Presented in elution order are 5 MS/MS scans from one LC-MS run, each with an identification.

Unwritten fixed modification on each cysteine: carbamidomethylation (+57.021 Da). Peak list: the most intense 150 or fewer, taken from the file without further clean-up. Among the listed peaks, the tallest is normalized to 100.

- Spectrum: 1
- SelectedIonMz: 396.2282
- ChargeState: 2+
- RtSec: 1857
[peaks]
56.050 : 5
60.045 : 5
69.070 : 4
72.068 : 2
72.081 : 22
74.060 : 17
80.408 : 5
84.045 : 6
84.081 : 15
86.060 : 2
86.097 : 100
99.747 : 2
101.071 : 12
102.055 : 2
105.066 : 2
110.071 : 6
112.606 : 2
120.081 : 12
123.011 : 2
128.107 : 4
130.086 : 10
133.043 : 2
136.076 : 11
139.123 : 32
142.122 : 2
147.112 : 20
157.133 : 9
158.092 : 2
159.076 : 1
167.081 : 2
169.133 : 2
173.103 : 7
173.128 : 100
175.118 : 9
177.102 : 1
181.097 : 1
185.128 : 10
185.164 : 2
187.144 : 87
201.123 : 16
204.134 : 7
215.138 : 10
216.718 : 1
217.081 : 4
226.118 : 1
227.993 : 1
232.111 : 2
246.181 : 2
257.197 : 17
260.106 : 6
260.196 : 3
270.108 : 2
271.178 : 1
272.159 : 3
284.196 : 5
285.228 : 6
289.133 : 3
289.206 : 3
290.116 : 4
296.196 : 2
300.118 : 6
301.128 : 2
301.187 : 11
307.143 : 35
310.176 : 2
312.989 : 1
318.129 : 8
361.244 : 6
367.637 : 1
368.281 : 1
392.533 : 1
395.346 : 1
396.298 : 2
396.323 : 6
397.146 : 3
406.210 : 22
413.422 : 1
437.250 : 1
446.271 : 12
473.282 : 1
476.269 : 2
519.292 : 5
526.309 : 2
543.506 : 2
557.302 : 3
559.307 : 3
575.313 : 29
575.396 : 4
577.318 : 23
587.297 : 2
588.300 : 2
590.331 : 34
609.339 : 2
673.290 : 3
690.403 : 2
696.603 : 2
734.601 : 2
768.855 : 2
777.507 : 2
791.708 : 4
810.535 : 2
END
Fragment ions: y1 +K = 147.112, y2 +L = 260.196, y3 +T = 361.244, y4 +D = 476.269, y5 +T = 577.318, y6 +L = 690.403, b2 +TL = 215.138, y1-NH3 = 130.086, y5-H2O = 559.307, a1 = 74.060, a2 = 187.144, internal TDT-H2O = 300.118, internal TDT = 318.129, imm K-NH3 = 84.081, imm L/I = 86.097
Hits:
  TLTDTLK (prob. 99%)
Elemental formula: C34H62N8O13
Bond coverage: 6 of 6
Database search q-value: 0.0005
Residues the ladder does not order: none

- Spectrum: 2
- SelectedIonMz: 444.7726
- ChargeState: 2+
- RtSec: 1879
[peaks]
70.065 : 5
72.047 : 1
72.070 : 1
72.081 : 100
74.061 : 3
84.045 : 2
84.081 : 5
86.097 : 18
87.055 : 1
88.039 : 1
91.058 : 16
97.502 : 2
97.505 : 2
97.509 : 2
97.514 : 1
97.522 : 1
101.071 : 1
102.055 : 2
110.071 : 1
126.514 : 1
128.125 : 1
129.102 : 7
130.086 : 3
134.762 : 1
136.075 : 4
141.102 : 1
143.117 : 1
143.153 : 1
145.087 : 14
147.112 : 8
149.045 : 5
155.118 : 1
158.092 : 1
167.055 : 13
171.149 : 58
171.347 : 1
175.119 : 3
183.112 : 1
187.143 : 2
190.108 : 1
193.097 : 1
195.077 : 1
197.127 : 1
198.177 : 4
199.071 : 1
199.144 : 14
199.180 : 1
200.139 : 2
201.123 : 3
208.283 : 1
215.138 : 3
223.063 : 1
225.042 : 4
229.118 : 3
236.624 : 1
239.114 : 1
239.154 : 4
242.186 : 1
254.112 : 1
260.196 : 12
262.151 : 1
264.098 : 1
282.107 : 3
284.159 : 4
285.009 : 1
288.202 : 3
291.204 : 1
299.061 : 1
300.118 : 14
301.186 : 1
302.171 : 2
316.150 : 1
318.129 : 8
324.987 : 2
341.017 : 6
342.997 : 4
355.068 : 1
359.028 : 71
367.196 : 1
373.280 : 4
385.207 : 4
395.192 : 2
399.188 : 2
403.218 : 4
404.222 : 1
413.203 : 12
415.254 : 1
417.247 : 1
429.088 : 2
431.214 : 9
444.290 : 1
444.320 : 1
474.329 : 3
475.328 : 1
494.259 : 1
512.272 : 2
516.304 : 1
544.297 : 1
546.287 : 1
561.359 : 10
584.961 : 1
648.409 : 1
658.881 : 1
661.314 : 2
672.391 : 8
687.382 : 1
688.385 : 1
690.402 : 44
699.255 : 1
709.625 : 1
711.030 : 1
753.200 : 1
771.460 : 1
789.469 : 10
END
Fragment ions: y1 +K = 147.112, y2 +I = 260.196, y3 +I = 373.280, y4 +T = 474.329, y5 +S = 561.359, y6 +E = 690.402, y7 +V = 789.469, b2 +VV = 199.144, y1-H2O = 129.102, y1-NH3 = 130.086, y2-H2O = 242.186, y6-H2O = 672.391, y7-H2O = 771.460, a2 = 171.149, internal TI-CO = 187.143, internal TI-H2O = 197.127, internal VE-CO = 201.123, internal TI = 215.138, internal VE = 229.118, internal STI-H2O = 284.159, internal EST-H2O = 300.118, internal STI = 302.171, internal VES = 316.150, internal EST = 318.129, internal STII = 415.254, internal ESTI = 431.214, imm V = 72.081, imm T = 74.061, imm E-H2O = 84.045, imm K-NH3 = 84.081, imm L/I = 86.097, imm E = 102.055, y4 iso1 = 475.328
Hits:
  VVESTIIK (prob. 99%)
Elemental formula: C40H73N9O13
Bond coverage: 7 of 7
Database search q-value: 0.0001
Residues the ladder does not order: none

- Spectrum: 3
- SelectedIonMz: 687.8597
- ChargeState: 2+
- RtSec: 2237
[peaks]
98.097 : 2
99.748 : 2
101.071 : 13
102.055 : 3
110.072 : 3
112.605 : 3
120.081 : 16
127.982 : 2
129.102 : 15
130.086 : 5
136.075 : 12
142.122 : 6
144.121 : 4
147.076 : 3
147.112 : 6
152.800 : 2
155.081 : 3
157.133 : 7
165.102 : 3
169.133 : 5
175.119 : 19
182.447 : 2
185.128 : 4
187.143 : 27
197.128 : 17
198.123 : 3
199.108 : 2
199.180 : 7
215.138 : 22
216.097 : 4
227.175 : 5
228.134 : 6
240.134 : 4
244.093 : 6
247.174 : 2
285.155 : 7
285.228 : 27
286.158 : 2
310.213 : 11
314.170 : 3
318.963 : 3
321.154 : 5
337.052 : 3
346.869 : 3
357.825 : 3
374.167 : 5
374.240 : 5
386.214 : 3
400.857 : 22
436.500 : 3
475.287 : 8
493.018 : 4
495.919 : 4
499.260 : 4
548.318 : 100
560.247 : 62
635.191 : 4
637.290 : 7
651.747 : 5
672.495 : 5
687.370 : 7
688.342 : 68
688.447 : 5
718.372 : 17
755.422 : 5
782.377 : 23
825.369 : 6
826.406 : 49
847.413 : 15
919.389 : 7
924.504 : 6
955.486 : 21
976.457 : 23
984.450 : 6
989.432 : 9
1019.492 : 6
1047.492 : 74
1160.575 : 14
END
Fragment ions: y1 +K = 147.112, y3 +NI = 374.240, y4 +T = 475.287, y6 +NE = 718.372, y7 +E = 847.413, y8 +E = 976.457, y9 +A = 1047.492, y10 +I = 1160.575, b2 +IT = 215.138, y1-H2O = 129.102, y1-NH3 = 130.086, b2-H2O = 197.128, b3-H2O = 310.213, b9-NH3 = 984.450, a2 = 187.143, internal IAE = 314.170, imm E = 102.055
Hits:
  ITIAEENETNIK (prob. 99%)
Elemental formula: C58H99N15O23
Bond coverage: 8 of 11
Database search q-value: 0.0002
Residues the ladder does not order: I1-T2, N7-E8, N10-I11

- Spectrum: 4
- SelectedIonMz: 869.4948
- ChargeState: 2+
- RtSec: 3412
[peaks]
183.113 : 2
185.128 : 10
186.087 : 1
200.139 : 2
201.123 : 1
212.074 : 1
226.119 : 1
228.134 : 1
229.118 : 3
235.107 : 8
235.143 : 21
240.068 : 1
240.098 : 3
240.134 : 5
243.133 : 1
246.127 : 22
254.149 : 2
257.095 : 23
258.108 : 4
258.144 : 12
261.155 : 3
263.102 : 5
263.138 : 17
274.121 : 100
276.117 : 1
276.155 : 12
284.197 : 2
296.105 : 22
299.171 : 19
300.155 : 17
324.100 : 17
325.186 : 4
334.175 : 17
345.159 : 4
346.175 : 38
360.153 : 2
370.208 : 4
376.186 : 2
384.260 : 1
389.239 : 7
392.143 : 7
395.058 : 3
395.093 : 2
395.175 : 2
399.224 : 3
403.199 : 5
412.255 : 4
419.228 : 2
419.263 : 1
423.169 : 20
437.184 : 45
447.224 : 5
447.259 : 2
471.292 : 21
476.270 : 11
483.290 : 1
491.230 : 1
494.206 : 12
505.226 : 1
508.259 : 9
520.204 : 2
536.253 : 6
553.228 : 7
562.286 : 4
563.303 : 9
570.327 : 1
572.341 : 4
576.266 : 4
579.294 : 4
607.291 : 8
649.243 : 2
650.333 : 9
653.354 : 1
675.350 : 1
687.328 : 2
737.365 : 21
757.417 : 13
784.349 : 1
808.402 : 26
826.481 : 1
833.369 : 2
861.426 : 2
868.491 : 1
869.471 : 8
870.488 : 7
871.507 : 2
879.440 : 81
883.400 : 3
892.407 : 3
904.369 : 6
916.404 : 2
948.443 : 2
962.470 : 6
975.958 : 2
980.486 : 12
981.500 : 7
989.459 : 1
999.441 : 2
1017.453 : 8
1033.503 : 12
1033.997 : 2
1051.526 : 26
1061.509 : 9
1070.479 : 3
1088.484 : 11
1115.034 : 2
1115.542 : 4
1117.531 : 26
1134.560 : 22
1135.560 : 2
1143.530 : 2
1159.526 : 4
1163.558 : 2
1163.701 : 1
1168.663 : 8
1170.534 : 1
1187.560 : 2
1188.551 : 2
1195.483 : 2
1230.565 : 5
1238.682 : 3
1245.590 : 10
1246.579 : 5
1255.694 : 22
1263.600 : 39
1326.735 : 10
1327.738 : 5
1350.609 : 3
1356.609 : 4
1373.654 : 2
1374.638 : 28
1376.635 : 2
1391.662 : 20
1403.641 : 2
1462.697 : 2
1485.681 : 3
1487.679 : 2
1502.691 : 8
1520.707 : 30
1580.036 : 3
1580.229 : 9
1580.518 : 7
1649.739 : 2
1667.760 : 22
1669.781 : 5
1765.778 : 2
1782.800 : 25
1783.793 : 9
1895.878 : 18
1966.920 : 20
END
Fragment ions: y2 +NK = 261.155, y4 +PI = 471.292, y5 +T = 572.341, y7 +GQ = 757.417, y11 = 1168.663, y12 +S = 1255.694, y13 +A = 1326.735, b2 +IA = 185.128, b3 +N = 299.171, b4 +L = 412.255, b5 +A = 483.290, b6 +S = 570.327, y12-NH3 = 1238.682, a4 = 384.260, y13 iso1 = 1327.738
Hits:
  IANLASGLQIGQTPINK (prob. 90%)
Elemental formula: C76H132N22O24
Bond coverage: 9 of 16
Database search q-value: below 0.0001
Residues the ladder does not order: I1-A2, G7-I10, G11-Q12, P14-I15, N16-K17

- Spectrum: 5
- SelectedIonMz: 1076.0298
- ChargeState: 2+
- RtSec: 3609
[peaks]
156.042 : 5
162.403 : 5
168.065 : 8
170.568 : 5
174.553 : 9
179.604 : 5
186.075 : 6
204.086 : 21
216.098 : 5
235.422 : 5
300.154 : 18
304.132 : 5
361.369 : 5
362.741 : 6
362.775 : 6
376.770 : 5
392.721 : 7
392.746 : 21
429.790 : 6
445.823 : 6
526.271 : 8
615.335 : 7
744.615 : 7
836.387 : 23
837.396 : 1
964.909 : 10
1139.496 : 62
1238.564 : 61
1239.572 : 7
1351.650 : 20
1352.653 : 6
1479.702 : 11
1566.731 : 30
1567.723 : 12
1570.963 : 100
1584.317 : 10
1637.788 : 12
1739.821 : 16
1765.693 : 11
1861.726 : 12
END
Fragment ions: y7 = 836.387, y10 +STD = 1139.496, y11 +V = 1238.564, y12 +I = 1351.650, y13 +Q = 1479.702, y14 +S = 1566.731, y15 +A = 1637.788, b3 +EGI = 300.154, internal SQ = 216.098, y7 iso1 = 837.396, y11 iso1 = 1239.572, y12 iso1 = 1352.653, y14 iso1 = 1567.723
Hits:
  EGIITASQIVSTDSVSEVCR (prob. 90%)
Elemental formula: C88H151N25O35S
Bond coverage: 8 of 19
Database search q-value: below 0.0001
Residues the ladder does not order: E1-I3, I4-T5, S11-D13, S14-R20

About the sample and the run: Biological source: Schistosoma mansoni. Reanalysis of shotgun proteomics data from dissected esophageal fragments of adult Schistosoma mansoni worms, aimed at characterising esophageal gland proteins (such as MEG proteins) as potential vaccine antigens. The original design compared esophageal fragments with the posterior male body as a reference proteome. Conditions of this sample: material: esophageal fragment of adult worm; time: adult, 45 days after mouse infection. enzyme=trypsin. The instrument used was Q Exactive HF.